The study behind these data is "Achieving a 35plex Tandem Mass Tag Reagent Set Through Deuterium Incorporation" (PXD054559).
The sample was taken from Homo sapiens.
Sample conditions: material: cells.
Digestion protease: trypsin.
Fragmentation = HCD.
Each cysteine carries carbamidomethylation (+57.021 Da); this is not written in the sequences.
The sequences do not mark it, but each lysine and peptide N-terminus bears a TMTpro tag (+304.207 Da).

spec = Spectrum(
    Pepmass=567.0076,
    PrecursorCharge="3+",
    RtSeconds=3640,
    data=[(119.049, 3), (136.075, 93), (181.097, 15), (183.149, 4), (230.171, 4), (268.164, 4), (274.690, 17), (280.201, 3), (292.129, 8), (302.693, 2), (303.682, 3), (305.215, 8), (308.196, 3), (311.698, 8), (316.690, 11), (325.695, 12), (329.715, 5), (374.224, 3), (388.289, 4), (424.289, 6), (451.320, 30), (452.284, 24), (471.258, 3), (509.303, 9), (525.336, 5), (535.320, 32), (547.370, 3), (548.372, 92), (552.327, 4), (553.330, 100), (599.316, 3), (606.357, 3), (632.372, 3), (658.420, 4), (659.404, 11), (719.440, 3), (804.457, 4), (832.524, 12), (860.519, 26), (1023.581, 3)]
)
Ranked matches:
* FTPPIYQPK (prob. 0.99)
Chemical formula: C70[13C]14H129N13[15N]4O19
Bonds covered: 6 of 8
Protein: Large ribosomal subunit protein mL45 (MRPL45, Q9BRJ2)
Stretches of unproven order: P3-I5
Explained peaks: 451.320 is y1 | 548.372 is y2 | 274.690 is y2²⁺ | 452.284 is b1 | 553.330 is b2 | 860.519 is b5 | 1023.581 is b6 | 658.420 is y3-H2O | 659.404 is y3-NH3 | 535.320 is b2-H2O | 632.372 is b3-H2O | 424.289 is a1 | 525.336 is a2 | 832.524 is a5 | 292.129 is int YQ | 308.196 is int PPI | 471.258 is int PPIY | 599.316 is int PPIYQ | 136.075 is imm(Y) | 305.215 is tag ion